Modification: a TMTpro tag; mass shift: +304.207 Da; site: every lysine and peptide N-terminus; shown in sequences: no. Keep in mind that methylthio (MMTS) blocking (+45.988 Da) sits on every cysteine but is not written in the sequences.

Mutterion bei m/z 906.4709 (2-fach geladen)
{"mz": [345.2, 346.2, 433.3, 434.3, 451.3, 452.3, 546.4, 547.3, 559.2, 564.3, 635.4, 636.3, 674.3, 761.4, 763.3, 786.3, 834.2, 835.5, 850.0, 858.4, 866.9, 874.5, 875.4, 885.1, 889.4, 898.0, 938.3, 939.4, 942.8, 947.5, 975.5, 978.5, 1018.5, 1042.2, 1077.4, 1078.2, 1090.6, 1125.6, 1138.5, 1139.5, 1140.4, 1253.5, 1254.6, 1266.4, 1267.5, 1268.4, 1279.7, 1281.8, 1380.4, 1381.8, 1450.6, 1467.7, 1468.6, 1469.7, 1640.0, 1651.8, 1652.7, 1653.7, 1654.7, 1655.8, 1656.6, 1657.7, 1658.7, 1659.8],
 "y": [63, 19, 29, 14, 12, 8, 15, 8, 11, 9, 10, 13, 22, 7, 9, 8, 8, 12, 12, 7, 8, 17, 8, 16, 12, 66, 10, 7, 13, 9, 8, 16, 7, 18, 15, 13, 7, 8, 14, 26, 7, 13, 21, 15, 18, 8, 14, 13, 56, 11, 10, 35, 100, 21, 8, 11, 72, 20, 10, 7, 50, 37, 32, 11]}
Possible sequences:
1) QIQSLTCEVDGLR - 99%
Calculated monoisotopic mass: 1810.9242 Da; Precursor mass error: +1.7 ppm; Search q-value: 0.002; Order taken from the database: C7-E8, V9-D10, G11-R13
Ions assigned:
m/z 345.2: y3
m/z 1467.7: b10
m/z 433.3: b1
m/z 674.3: b3
m/z 874.5: b5
m/z 1266.4: y11
m/z 546.4: b2
m/z 1138.5: y10
m/z 1253.5: b8
m/z 559.2: y5
m/z 1450.6: b10-NH3
m/z 938.3: y8
m/z 975.5: b6
m/z 875.4: b5 M+1
m/z 761.4: b4
m/z 939.4: y8 M+1

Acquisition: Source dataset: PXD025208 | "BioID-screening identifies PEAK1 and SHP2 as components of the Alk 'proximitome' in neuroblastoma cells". Source species: Homo sapiens. Sample conditions: strain: neuroblastoma cell line expressing inducible ALK-BirA*; material: cells; extract: streptavidin pull-down of biotinylated proteins. Protease for the digest: trypsin. Instrument: Orbitrap Fusion Lumos (fragmentation by CID). The fragment scans are low resolution (about ±0.5 m/z).